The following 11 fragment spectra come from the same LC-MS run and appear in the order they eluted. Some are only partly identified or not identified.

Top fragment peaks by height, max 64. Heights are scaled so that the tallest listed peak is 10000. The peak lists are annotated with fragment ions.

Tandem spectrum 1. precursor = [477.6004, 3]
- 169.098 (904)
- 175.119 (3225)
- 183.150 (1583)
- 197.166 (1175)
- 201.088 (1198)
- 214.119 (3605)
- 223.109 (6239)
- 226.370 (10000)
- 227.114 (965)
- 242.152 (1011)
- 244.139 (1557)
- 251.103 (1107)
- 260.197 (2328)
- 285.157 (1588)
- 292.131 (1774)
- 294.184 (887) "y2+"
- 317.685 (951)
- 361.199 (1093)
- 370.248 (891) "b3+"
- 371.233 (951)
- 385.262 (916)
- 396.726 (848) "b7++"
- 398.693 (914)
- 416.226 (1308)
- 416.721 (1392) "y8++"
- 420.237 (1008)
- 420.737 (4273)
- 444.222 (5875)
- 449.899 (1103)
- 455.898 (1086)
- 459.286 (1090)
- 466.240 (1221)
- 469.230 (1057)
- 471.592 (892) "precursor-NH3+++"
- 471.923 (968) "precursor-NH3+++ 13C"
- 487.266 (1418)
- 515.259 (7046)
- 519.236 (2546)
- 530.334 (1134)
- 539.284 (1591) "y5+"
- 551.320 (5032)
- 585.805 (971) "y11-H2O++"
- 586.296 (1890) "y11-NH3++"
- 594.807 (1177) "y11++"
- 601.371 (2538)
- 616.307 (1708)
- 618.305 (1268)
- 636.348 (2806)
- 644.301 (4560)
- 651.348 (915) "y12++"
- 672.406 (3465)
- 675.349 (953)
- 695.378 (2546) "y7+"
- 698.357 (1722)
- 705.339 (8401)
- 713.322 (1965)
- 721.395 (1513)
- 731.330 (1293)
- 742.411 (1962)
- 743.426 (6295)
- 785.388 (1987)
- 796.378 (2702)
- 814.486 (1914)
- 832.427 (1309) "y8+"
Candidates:
1. KIQVEHGVTGSFK via the M+1 peak | probable
Matched intensity: 11%; Bond coverage: 8 of 12; Order taken from the database: V4-E5, T9-S11, F12-K13

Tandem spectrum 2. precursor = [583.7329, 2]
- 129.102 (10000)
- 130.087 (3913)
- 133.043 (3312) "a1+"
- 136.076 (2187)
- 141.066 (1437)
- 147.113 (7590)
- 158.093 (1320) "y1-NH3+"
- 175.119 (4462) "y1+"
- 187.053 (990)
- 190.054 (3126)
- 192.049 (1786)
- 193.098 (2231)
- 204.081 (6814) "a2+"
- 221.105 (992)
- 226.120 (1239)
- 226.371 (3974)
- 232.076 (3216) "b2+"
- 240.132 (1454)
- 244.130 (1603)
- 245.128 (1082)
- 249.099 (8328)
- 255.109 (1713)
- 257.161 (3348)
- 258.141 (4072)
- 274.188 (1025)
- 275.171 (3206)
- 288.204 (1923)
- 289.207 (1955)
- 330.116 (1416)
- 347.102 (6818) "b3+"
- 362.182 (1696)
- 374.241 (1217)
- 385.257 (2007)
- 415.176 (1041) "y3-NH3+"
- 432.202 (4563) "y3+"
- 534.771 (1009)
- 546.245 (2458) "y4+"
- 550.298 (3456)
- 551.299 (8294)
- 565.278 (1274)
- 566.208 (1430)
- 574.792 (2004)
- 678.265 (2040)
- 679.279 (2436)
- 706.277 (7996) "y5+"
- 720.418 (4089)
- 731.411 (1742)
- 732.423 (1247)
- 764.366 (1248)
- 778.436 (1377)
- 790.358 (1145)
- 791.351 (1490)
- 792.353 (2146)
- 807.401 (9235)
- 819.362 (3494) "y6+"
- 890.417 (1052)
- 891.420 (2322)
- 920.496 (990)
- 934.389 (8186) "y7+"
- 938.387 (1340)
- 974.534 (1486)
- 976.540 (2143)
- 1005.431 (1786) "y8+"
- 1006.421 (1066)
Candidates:
1. C[Carbamidomethyl]ADIC[Carbamidomethyl]NPC[Carbamidomethyl]R via the M+1 peak | secure
Matched intensity: 30%; Bond coverage: 7 of 8; Order taken from the database: P7-C8

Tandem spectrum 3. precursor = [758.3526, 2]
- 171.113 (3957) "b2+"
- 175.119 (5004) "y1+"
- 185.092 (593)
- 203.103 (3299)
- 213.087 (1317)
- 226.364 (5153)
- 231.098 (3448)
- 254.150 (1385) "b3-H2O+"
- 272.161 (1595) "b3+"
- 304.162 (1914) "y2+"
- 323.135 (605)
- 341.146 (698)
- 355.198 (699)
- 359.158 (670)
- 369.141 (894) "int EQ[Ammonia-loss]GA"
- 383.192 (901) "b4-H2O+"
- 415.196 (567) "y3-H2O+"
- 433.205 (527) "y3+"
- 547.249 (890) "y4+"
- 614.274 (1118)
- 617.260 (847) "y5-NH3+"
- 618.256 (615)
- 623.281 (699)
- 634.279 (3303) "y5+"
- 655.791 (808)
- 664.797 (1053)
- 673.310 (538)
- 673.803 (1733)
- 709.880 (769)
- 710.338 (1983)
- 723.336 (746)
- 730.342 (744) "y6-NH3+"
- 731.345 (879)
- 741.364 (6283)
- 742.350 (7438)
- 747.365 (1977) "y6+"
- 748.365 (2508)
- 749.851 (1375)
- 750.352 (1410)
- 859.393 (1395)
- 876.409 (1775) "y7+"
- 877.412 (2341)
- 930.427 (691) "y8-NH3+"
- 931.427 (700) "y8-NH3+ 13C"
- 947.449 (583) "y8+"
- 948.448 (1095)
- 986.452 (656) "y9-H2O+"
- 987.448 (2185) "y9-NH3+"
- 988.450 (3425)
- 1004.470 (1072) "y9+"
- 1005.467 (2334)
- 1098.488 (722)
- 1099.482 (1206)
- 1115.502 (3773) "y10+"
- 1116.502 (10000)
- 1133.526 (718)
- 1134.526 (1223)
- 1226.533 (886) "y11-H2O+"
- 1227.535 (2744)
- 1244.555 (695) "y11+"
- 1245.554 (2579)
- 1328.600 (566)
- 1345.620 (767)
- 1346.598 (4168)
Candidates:
1. AVTEQ[Ammonia-loss]GAELSNEER | favoured

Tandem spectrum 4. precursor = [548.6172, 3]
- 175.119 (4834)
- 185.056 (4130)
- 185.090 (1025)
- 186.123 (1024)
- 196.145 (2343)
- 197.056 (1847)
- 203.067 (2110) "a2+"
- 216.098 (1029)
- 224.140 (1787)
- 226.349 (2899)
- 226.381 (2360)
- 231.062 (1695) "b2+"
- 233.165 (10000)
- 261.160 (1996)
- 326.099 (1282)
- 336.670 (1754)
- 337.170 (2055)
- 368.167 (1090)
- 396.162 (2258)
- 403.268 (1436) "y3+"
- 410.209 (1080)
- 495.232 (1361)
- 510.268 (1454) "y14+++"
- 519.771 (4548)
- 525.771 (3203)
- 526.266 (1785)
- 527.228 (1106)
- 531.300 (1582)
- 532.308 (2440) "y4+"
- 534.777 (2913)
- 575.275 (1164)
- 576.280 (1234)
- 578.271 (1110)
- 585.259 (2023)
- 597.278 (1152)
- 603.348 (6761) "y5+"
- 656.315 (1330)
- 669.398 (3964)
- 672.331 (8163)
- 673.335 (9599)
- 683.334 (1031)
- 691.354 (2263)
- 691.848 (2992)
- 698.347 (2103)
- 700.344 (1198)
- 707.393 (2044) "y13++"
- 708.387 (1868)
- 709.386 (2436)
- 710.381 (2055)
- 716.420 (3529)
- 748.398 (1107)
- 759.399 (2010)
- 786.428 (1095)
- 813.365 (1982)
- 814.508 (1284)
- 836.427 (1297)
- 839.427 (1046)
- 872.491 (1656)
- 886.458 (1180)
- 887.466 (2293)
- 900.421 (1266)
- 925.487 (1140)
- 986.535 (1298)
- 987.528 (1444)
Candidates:
1. DDPSQSANLLAEAK[Carbamidomethyl]K | outside chance
2. DDPSQSANLLAEAKK[Carbamidomethyl] | outside chance

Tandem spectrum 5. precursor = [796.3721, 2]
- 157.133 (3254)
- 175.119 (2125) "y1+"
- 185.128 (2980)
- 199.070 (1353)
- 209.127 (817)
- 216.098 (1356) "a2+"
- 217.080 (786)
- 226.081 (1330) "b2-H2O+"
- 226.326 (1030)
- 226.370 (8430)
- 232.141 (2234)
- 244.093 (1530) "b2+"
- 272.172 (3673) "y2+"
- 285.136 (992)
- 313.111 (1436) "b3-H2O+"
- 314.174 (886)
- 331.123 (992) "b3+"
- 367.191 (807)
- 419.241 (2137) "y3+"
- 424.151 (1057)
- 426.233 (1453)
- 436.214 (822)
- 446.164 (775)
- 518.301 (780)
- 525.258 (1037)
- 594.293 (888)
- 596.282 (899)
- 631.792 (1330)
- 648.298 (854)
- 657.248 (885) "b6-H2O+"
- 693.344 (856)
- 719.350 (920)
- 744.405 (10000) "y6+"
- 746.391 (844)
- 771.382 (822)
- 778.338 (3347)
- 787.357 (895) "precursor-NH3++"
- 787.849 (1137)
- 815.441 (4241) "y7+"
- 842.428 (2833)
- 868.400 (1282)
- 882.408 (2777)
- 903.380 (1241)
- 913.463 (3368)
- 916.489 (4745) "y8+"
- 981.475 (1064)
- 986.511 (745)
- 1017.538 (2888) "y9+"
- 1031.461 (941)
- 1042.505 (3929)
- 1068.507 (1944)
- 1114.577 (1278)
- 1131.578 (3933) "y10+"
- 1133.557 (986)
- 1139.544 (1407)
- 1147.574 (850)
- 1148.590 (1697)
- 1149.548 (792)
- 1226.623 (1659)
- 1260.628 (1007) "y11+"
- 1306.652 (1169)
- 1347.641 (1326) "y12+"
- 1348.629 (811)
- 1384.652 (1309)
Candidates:
1. ENSENTTAPEVFPR via the M+1 peak | secure
Matched intensity: 38%; Bond coverage: 10 of 13; Order taken from the database: E1-N2, P9-V11

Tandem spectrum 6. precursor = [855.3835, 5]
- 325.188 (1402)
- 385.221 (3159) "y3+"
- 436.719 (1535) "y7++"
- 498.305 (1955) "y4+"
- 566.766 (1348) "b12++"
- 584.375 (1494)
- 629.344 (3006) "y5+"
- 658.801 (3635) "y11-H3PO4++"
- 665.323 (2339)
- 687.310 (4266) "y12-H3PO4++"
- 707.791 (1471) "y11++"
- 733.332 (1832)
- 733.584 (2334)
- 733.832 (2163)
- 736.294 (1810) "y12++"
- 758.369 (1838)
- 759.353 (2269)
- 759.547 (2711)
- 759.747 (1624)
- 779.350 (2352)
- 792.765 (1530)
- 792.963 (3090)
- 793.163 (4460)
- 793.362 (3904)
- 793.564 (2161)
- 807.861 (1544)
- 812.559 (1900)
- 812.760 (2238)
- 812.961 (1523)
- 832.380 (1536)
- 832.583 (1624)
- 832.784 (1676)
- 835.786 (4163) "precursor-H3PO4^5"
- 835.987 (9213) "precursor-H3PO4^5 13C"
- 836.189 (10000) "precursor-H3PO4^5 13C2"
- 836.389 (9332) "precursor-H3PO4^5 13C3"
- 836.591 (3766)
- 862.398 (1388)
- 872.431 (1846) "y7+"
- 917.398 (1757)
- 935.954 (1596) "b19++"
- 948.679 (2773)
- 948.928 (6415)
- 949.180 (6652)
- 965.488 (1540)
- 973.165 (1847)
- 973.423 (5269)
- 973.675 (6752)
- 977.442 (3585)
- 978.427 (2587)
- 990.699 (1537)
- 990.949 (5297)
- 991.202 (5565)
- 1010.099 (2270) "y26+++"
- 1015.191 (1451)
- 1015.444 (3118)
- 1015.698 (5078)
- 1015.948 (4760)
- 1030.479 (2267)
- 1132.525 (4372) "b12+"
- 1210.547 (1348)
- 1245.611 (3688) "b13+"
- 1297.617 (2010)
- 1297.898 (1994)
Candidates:
1. SKPAPSESAGYGIPLKDGDEKTDEEAEGPYS[Phospho]DNEMLTHK | uncertain

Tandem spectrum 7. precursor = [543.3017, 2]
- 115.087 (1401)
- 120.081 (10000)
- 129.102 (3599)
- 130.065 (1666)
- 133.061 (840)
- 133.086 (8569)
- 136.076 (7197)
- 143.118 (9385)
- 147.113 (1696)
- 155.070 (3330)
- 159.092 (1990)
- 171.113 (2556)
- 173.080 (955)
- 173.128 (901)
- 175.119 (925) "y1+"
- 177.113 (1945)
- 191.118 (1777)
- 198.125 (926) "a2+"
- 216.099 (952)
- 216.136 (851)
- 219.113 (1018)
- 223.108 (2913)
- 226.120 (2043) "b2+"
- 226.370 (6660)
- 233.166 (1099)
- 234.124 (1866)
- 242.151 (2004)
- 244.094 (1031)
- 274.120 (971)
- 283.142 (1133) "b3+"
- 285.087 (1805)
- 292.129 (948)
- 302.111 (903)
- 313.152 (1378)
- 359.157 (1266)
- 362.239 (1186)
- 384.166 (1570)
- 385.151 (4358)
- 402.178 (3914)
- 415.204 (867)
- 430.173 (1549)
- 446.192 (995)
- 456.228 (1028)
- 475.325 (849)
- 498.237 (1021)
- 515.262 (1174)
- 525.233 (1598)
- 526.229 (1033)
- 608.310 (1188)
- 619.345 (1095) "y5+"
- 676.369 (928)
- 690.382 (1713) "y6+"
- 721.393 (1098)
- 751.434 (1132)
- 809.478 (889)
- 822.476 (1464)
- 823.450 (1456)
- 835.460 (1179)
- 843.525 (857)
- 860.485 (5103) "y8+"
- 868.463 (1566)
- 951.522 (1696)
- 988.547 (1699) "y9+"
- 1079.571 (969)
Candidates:
1. PQGLATLETR | probable
Matched intensity: 11%; Bond coverage: 6 of 9; Order taken from the database: T6-T9

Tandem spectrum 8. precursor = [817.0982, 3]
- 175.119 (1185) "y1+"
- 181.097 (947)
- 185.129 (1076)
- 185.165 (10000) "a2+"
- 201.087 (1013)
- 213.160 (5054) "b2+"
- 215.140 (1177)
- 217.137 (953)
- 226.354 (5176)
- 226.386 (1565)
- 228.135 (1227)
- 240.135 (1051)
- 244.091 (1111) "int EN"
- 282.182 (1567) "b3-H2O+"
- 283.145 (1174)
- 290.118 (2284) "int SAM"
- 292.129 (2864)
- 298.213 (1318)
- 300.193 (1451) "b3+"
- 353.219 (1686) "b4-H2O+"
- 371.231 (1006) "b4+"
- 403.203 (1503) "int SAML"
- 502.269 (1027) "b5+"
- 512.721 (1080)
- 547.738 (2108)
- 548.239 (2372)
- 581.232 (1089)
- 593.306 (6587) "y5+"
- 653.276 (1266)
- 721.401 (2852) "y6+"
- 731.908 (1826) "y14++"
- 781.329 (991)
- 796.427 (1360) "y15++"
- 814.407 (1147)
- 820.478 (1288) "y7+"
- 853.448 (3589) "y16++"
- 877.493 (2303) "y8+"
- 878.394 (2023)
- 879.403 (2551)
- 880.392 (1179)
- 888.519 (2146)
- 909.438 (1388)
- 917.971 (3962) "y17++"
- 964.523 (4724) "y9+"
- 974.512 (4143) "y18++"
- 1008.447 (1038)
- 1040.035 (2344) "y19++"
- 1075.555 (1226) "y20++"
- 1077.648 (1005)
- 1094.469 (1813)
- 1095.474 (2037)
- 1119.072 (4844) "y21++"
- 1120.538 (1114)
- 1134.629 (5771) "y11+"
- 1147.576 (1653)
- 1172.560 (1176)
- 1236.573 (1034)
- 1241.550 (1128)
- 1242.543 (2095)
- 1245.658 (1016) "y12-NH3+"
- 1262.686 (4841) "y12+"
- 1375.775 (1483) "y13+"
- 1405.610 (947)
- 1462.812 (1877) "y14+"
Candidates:
1. IVSAMLENESIQGLSGVKPTGYR | secure
Matched intensity: 61%; Bond coverage: 17 of 22; Order taken from the database: I1-V2, G13-L14, P19-Y22

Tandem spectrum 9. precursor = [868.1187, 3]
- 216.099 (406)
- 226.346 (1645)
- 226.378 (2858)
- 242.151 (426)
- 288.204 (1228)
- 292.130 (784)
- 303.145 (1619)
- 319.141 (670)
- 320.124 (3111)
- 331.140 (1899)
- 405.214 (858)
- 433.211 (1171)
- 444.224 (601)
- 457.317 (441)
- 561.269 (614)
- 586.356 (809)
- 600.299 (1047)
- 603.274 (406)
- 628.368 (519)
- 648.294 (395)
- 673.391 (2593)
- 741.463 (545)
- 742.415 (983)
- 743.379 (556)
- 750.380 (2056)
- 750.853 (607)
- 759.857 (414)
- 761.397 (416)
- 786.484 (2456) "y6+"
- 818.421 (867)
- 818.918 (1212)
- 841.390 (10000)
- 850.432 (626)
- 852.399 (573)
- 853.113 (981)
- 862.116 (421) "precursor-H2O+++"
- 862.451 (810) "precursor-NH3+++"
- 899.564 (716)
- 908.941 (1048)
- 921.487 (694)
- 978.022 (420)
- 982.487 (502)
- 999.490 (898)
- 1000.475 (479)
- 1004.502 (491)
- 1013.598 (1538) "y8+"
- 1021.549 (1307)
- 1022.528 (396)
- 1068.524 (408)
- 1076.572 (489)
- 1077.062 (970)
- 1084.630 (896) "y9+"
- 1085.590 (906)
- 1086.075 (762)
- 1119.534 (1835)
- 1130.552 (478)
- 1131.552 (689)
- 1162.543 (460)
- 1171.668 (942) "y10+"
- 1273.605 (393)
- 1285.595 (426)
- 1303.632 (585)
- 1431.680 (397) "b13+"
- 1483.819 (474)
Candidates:
1. SEEIIT[Dehydrated]PVYC[Carbamidomethyl]TGVSAQVQKQRAR | outside chance
2. SEEIITPVYC[Carbamidomethyl]T[Dehydrated]GVSAQVQKQRAR | outside chance
3. S[Dehydrated]EEIITPVYC[Carbamidomethyl]TGVSAQVQKQRAR | outside chance
4. SEE[Dehydrated]IITPVYC[Carbamidomethyl]TGVSAQVQKQRAR | outside chance

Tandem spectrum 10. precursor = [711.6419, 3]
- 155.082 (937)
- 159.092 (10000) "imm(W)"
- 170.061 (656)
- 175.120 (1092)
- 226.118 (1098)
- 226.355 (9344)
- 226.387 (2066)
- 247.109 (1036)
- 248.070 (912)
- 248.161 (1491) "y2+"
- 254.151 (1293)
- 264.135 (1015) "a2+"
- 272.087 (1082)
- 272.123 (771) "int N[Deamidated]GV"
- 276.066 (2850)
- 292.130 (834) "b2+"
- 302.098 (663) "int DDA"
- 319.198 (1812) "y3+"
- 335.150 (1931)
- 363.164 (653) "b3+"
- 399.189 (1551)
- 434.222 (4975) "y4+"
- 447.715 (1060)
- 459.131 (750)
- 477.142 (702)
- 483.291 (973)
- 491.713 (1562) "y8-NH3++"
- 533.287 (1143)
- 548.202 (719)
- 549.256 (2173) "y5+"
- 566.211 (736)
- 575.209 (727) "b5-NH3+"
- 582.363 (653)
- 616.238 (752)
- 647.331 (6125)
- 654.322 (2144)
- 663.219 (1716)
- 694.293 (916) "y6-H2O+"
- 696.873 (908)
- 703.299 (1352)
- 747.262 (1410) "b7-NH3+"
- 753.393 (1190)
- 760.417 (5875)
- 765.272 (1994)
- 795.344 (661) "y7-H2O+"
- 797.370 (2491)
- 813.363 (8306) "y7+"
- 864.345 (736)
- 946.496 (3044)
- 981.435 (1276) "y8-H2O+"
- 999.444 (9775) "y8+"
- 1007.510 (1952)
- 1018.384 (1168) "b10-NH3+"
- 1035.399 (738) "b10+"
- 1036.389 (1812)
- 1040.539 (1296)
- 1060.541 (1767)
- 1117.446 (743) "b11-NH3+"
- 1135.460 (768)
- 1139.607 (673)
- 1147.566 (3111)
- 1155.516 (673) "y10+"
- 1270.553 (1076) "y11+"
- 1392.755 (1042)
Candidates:
1. QYANDN[Deamidated]GVDGVWTYDDATK | favoured
2. QYAN[Deamidated]DNGVDGVWTYDDATK | outside chance

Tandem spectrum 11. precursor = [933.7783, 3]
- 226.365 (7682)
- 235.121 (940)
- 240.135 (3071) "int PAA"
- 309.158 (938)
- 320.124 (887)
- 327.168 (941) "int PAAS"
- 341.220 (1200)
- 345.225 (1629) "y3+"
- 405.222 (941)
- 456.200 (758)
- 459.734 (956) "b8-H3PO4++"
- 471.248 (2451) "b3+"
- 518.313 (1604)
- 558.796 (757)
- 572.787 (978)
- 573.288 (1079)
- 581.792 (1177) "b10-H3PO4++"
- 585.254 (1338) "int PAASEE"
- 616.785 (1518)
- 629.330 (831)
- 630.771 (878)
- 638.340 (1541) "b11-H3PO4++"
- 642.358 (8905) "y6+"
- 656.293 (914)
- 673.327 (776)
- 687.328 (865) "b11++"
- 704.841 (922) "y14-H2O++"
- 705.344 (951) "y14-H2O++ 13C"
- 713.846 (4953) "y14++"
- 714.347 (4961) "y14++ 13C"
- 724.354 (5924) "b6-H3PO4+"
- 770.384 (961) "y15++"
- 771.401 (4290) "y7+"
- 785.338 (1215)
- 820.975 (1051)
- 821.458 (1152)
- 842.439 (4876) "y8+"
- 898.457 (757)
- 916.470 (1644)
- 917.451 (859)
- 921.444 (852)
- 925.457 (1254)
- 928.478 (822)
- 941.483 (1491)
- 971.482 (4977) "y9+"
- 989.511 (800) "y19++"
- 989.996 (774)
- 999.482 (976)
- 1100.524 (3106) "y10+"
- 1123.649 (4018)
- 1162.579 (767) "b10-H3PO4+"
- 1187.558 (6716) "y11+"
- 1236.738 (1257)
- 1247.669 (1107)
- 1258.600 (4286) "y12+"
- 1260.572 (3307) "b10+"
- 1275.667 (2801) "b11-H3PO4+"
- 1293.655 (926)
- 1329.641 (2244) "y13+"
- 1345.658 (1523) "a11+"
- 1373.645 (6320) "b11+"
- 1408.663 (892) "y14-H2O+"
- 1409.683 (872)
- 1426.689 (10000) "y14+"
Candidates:
1. WQRPSS[Phospho]PPPFLPAASEEAEPAEGLR | favoured
2. WQRPS[Phospho]SPPPFLPAASEEAEPAEGLR | outside chance

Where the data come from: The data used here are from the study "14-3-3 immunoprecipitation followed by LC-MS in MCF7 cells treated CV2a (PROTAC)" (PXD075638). Taxonomy: Homo sapiens. Experimental condition: strain: MCF7; material: cells; extract: pan-14-3-3 immunoprecipitation. Protein cleavage by trypsin. Fragment spectra were generated by HCD and measured on Orbitrap Exploris 480.